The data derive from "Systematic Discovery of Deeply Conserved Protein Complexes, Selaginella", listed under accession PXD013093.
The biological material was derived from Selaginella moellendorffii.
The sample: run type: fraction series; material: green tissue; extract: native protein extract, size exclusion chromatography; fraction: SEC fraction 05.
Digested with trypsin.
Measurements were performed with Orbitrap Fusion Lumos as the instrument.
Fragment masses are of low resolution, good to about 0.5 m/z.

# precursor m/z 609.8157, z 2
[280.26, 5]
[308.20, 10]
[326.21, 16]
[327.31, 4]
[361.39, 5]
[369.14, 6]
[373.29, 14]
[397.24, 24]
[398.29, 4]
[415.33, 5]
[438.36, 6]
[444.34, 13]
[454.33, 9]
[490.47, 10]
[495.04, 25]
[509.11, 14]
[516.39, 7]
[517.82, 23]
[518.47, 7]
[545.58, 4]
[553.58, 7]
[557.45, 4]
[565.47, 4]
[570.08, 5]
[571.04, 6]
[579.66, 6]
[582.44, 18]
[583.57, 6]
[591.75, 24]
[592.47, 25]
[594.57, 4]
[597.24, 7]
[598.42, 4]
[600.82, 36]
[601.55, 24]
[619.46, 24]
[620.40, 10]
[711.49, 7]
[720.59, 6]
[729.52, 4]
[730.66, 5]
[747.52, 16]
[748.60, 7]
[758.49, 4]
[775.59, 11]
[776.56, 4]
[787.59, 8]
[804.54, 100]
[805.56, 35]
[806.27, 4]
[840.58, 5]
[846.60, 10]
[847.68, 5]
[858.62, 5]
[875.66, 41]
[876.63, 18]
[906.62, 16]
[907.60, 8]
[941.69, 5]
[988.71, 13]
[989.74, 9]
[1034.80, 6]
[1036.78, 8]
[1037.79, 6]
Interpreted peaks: 326.21 = b(3)-H2O; 361.39 = y(3); 397.24 = b(4)-H2O; 415.33 = b(4); 438.36 = y(8)²⁺; 444.34 = a(5); 454.33 = b(5)-H2O; 490.47 = y(4); 495.04 = y(9)²⁺; 582.44 = b(6)-H2O; 583.57 = b(6)-H2O M+1; 600.82 = p-H2O²⁺; 619.46 = y(5); 620.40 = y(5) M+1; 711.49 = b(7)-H2O; 747.52 = y(6); 748.60 = y(6) M+1; 787.59 = y(7)-NH3; 804.54 = y(7); 805.56 = y(7) M+1; 840.58 = b(8)-H2O; 875.66 = y(8); 876.63 = y(8) M+1; 988.71 = y(9); 989.74 = y(9) M+1
Match: ETLAGQEETLK (almost certain)
Modified residues: none; Formula: C51H87N13O21; Calculated mass: 1217.6139 Da; Matched intensity: 59%; Bond coverage: 7 of 10; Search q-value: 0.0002; Species: Selaginella moellendorffii; Precursor neutral mass: 1217.617 Da; Order not fixed by the main ion series: E1-T2, T9-K11